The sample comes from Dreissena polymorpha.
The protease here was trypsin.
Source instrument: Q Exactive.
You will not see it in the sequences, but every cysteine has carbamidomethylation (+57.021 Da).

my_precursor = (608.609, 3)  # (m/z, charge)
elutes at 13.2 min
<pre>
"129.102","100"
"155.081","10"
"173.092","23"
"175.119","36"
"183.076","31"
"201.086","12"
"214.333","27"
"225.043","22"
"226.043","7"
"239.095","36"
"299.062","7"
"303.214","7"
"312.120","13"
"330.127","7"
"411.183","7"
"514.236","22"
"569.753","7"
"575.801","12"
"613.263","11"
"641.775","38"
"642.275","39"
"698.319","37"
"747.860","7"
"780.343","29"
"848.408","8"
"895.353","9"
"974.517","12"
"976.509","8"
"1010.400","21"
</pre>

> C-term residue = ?
It is arginine (R).

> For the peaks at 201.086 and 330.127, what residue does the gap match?
The distance between the peaks is 129.041, which fits the residue mass of glutamate (E), 129.043.

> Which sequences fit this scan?
* EAEVLGSKDDHESHDR	0.99

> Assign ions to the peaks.
- 642.28: y11²⁺ isotope
- 641.78: y11²⁺
- 698.32: y12²⁺
- 175.12: y1
- 183.08: b2-H2O
- 780.34: y6
- 173.09: a2
- 514.24: y4
- 1010.40: y8
- 312.12: b3-H2O
- 201.09: b2
- 613.26: y10²⁺
- 895.35: y7
- 747.86: y13²⁺
- 569.75: y9²⁺
- 411.18: b4-H2O
- 330.13: b3

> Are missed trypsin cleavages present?
1 found, after K8.

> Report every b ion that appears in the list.
b2 and b3.

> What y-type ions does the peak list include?
y1, y4, y6, y7, y8, y9, y10, y11, y12 and y13.

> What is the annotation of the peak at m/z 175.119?
The peak at m/z 175.119 is the ion y1, which here means the last residue (R), charge 1+.